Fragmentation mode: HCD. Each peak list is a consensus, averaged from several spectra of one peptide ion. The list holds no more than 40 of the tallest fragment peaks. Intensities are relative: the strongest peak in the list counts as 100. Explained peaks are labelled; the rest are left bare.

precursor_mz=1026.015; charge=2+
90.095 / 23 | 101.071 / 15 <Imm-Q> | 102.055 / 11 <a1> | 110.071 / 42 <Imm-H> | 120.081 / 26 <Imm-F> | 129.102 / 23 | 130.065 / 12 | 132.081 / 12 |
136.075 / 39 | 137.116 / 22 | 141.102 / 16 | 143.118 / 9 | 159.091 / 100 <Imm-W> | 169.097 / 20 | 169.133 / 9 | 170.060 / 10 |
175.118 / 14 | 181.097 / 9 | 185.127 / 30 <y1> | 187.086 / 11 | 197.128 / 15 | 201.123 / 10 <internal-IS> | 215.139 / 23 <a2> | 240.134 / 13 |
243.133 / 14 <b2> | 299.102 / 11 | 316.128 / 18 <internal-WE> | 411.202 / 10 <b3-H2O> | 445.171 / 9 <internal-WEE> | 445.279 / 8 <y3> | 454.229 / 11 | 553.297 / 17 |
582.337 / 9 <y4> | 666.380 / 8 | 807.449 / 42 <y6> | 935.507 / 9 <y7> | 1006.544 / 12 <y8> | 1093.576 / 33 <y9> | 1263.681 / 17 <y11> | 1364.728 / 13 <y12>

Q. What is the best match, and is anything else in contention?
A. ELWEETGISAQPQHFIR(+10.01) (99%)